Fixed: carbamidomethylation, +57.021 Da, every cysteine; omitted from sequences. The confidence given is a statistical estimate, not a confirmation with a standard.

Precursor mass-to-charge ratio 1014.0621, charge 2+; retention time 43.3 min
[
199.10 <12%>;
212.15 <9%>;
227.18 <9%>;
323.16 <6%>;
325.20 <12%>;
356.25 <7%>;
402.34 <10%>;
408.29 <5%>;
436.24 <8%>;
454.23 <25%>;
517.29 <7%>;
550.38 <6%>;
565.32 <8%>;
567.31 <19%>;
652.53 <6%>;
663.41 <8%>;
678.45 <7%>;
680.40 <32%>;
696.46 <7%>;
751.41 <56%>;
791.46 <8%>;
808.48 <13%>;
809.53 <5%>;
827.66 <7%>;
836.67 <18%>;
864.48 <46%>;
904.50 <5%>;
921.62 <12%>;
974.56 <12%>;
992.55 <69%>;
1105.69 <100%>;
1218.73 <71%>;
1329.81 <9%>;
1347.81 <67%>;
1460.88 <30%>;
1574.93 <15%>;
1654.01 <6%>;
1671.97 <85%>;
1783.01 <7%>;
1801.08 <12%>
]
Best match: ILEPNLEILQIAYDQVR (confidence 0.99)
PTMs: none
Chemical formula: C92H151N23O28
Cleavages seen: 13 of 16
Peak labels: 199.10 a2, 227.18 b2, 356.25 b3, 402.34 y3, 517.29 y4, 550.38 b5-NH3, 567.31 b5, 652.53 a6, 663.41 b6-NH3, 680.40 y5, 751.41 y6, 791.46 b7-H2O, 809.53 b7, 827.66 y14-H2O++, 836.67 y14++, 864.48 y7, 904.50 b8-H2O, 974.56 y8-H2O, 992.55 y8, 1105.69 y9, 1218.73 y10, 1329.81 b12-H2O or y11-H2O, 1347.81 y11, 1460.88 y12, 1574.93 y13, 1654.01 y14-H2O, 1671.97 y14, 1783.01 y15-H2O, 1801.08 y15

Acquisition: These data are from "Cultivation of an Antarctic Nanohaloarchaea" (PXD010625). The sample: run type: fraction series; organism: Candidatus Nanohaloarchaeum antarcticus with Halorubrum lacusprofundi (enrichment co-culture); material: cells (whole cell protein extract); extract: SDS-PAGE gel slice, in-gel trypsin digest; fraction: gel slice 95-175 kDa. The digest was prepared with trypsin. Analysis was carried out on Orbitrap Fusion Lumos. Fragments were measured at unit resolution, so match them within 0.5 m/z.